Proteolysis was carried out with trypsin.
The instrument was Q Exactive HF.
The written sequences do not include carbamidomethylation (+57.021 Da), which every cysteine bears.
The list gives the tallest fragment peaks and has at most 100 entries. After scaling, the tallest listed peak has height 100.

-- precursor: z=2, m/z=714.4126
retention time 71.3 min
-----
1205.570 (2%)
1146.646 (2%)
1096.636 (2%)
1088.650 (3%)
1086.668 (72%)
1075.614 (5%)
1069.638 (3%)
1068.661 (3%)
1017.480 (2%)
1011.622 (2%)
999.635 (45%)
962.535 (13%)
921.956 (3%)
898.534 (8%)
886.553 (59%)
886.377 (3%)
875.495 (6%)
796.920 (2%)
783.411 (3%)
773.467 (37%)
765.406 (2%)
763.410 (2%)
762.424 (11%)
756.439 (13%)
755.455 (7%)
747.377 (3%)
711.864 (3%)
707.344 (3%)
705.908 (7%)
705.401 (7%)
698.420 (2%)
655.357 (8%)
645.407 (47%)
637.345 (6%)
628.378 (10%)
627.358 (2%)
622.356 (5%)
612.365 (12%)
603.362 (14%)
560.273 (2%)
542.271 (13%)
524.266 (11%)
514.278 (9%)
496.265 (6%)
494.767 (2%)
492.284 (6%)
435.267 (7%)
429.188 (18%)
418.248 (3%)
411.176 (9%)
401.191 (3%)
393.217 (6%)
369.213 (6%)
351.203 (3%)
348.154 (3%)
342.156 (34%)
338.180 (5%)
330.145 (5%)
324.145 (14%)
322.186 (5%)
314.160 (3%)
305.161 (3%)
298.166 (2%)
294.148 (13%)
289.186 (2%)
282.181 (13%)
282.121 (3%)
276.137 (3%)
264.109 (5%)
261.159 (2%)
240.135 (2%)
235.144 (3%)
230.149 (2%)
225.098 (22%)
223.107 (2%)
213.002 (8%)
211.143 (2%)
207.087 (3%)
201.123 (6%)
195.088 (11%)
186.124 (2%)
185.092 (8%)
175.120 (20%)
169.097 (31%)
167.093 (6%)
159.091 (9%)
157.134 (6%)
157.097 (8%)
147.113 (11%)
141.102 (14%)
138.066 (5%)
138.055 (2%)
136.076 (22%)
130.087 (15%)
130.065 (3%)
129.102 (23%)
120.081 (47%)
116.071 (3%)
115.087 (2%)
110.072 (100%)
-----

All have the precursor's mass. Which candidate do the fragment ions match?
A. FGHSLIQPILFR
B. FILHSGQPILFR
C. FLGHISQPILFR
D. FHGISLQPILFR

The answer is A.

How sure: 0.99
Peaks accounted for:
175.120: y(1)
322.186: y(2)
435.267: y(3)
645.407: y(5)
773.467: y(6)
886.553: y(7)
999.635: y(8)
1086.668: y(9)
612.365: y(10)(2+)
342.156: b(3)
429.188: b(4)
542.271: b(5)
655.357: b(6)
783.411: b(7)
627.358: b(11)(2+)
305.161: y(2)-17
418.248: y(3)-17
628.378: y(5)-17
756.439: y(6)-17
1068.661: y(9)-18
1069.638: y(9)-17
603.362: y(10)-18(2+)
324.145: b(3)-18
411.176: b(4)-18
524.266: b(5)-18
637.345: b(6)-18
765.406: b(7)-18
314.160: a(3)
401.191: a(4)
514.278: a(5)
705.401: parent-18(2+)
705.908: parent-17(2+)
167.093: int. GH-28
195.088: int. GH
201.123: int. SL
207.087: int. HS-18
211.143: int. PI
225.098: int. HS
261.159: int. LF
264.109: int. GHS-18
282.121: int. GHS
338.180: int. HSL
110.072: H immonium
120.081: F immonium
Likely co-fragmented peptide: LAPALSLGNVVVM(ox)K, 2+, precursor 714.42. Ions: y(1) 147.113, b(3) 282.181, y(2) 294.148, y(3) 393.217, y(4) 492.284, y(9) 962.535, y(10) 1075.614